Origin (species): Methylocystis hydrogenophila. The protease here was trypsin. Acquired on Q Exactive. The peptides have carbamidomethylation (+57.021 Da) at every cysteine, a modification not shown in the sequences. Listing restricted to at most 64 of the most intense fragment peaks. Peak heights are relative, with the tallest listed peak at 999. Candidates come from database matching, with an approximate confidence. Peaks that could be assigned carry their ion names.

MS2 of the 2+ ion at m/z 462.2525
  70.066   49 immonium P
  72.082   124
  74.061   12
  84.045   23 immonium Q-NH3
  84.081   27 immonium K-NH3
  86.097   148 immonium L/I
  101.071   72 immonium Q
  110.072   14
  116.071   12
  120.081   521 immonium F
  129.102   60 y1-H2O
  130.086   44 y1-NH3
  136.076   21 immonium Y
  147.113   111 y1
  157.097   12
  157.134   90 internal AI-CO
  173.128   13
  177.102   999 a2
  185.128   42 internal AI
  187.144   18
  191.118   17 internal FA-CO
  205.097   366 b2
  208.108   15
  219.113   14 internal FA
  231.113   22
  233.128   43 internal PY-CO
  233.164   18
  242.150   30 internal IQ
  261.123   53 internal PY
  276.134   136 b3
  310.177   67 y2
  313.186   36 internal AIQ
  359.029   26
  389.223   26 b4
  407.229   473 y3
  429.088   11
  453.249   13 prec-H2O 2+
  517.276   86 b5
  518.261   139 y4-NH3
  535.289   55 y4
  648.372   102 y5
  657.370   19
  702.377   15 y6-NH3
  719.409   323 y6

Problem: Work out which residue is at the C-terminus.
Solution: It is lysine (K).

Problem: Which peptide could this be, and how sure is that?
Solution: GFAIQPYK (prob. 99%)

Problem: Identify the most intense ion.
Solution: For m/z 177.102, the assignment is a2: the first 2 residues (GF), charge 1+, minus CO.

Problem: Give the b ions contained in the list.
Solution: b2, b3, b4 and b5.